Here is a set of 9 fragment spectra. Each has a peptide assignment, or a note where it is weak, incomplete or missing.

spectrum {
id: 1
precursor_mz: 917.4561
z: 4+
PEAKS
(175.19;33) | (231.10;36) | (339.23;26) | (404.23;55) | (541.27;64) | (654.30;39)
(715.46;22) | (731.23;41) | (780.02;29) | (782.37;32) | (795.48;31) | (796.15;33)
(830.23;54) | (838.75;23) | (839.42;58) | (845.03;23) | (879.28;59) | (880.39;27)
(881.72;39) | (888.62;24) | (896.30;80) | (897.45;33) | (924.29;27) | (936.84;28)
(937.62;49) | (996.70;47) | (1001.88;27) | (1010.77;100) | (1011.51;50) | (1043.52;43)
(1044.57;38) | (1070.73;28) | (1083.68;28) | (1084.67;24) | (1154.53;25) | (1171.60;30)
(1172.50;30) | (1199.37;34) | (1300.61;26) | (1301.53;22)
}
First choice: not identified

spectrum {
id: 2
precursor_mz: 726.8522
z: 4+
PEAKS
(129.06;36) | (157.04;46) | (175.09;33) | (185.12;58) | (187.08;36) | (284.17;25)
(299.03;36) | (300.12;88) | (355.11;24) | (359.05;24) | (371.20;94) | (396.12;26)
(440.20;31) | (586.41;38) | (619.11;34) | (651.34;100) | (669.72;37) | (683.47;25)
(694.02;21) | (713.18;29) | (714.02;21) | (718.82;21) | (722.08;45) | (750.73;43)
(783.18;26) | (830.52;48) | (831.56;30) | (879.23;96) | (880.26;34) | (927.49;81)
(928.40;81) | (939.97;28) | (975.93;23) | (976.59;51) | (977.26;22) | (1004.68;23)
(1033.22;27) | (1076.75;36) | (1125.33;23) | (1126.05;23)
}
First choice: unidentified

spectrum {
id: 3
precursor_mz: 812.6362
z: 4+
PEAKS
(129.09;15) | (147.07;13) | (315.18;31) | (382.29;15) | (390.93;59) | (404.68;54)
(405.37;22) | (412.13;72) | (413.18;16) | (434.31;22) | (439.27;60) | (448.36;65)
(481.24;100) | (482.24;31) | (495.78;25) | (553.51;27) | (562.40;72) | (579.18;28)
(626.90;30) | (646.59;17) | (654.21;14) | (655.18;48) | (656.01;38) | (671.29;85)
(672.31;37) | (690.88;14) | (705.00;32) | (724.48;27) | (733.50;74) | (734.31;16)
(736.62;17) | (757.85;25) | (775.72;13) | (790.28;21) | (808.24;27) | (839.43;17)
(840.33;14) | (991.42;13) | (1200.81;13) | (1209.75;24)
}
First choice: RPSTNDHSLDEGVGLVHSNTATEHIPS(+79.97)PAK as its M+1 isotope, 98%
Modified residues: phosphorylation on S27
Chemical formula: C133H213N42O51P
Intensity explained: 61%
Bonds covered: 13 of 29
Protein's organism: Rattus norvegicus
Annotated peaks: 147.07: y1, 315.18: y3, 579.18: y5, 671.29: b6, 404.68: b7++, 448.36: b8++, 562.40: b10++, 626.90: b11++, 655.18: b12++, 705.00: b13++, 733.50: b14++, 839.43: b16++, 1209.75: b23++, 481.24: y5-H3PO4, 736.62: y14-H3PO4++, 654.21: b6-NH3, 991.42: b9-NH3, 1200.81: b23-H2O++, 129.09: a1 or y1-H2O, 646.59: y18+++ or b12-H2O++, 790.28: b7-H2O or b15++, 672.31: b6 M+1

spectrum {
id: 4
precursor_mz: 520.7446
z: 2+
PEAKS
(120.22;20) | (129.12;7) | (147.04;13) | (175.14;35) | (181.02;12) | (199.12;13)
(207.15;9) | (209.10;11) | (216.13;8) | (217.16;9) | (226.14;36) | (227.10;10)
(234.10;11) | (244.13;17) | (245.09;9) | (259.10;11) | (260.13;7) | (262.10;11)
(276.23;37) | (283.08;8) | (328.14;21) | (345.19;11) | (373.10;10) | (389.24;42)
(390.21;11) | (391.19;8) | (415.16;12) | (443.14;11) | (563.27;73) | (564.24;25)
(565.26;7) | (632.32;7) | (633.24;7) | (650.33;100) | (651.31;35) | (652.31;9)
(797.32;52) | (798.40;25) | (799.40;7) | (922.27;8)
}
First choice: unidentified

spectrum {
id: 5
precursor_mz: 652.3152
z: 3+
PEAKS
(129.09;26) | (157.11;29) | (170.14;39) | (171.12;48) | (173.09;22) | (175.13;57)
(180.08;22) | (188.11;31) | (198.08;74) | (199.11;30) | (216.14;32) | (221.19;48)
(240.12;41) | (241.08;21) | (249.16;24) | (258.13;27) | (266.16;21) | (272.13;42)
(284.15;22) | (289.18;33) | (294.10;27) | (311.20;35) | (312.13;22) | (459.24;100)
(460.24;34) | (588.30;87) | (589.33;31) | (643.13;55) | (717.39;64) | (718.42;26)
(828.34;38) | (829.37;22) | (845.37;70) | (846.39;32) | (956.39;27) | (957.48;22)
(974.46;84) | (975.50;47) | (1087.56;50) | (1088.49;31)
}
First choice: unidentified

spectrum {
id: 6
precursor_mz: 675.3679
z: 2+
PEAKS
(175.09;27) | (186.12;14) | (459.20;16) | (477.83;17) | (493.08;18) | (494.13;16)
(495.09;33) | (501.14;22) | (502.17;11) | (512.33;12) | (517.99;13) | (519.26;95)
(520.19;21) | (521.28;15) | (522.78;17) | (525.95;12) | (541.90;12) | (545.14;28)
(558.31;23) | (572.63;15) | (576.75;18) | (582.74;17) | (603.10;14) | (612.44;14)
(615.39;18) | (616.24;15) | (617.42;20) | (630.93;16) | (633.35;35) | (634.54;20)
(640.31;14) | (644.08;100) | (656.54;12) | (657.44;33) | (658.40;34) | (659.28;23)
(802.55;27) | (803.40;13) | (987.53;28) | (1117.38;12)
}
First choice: VPSDLLVRLT(+79.97)R as its M+1 isotope, 70%; else VPS(+79.97)DLLVRLTR as its M+1 isotope, 20%
Same sequence; the site is what is uncertain.
Annotated peaks for the first candidate: 175.09: y1, 512.33: b5, 576.75: y9++ or y10-H3PO4++

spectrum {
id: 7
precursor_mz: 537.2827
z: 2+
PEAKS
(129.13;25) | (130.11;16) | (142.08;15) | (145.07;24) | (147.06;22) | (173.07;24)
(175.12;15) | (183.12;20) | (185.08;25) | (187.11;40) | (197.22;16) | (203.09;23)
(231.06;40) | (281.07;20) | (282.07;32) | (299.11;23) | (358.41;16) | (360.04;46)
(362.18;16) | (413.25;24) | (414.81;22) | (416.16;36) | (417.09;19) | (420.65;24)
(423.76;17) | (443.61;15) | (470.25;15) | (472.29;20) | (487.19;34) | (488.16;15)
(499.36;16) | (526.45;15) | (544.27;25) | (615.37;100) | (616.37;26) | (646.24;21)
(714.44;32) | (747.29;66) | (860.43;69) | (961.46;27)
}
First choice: DY(+79.97)VKARLK as its M+1 isotope, 90%; else DDEVAQLRK, 5%
The evidence is split between these peptides.
Modified residues: phosphorylation on Y2
Chemical formula: C45H78N13O15P
Intensity explained: 28%
Bonds covered: 5 of 7
Protein's organism: Rattus norvegicus
Annotated peaks for the first candidate: 147.06: y1, 416.16: y3, 487.19: y4, 615.37: y5, 714.44: y6, 129.13: y1-H2O, 470.25: y4-NH3, 488.16: y4 M+1, 616.37: y5 M+1

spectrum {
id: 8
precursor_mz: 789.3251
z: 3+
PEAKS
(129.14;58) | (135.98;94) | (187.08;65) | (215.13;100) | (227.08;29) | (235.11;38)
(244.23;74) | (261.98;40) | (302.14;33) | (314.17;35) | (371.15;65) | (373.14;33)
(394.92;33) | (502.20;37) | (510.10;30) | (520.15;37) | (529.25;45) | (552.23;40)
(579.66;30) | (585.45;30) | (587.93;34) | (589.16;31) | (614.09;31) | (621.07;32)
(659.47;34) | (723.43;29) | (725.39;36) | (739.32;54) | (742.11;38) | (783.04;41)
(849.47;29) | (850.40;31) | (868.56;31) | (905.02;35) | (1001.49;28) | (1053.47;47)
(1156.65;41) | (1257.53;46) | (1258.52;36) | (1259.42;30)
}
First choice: VDVY(+79.97)DEGSYTCSVQTQHEPK as its M+1 isotope, 90%; else VDVYDEGS(+79.97)YTCSVQTQHEPK as its M+1 isotope, 10%
Same sequence; the site is what is uncertain.
Modified residues: phosphorylation on Y4
Chemical formula: C97H146N25O40PS
Intensity explained: 48%
Bonds covered: 10 of 19
Protein's organism: Rattus norvegicus
Annotated peaks for the first candidate: 244.23: y2, 373.14: y3, 510.10: y4, 739.32: y6, 1053.47: y9, 1156.65: y10, 1257.53: y11, 905.02: y16++, 215.13: b2, 314.17: b3, 129.14: y1-H2O, 227.08: y2-NH3, 849.47: y7-H2O, 187.08: a2, 135.98: Imm-Y, 1258.52: y11 M+1

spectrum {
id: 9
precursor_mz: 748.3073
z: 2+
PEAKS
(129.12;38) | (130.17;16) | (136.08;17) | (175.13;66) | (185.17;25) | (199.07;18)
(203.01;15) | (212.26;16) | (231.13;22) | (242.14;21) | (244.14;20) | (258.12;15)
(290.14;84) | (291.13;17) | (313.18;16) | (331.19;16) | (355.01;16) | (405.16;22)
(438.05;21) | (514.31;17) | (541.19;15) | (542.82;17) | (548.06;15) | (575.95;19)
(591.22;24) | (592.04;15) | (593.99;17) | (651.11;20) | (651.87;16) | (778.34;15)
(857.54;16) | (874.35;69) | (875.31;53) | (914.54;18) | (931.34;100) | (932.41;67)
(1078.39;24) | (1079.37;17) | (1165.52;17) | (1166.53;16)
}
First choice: TDISM(+15.99)GDFRNS(+79.97)R as its M+1 isotope, 95%
Modified residues: oxidation on M5 and phosphorylation on S11
Chemical formula: C56H92N19O25PS
Intensity explained: 42%
Bonds covered: 5 of 11
Protein's organism: Rattus norvegicus
Annotated peaks: 175.13: y1, 874.35: y6, 931.34: y7, 1078.39: y8, 1165.52: y9, 244.14: y2-H3PO4, 514.31: y4-H3PO4, 199.07: b2-H2O, 313.18: b3-NH3, 438.05: y3-H2O or y6++, 932.41: y7 M+1, 1079.37: y8 M+1

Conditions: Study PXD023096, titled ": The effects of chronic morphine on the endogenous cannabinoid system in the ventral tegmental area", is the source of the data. Sample from Rattus norvegicus. Instrument used: Orbitrap Fusion Lumos. Fragment masses are of low resolution, good to about 0.5 m/z.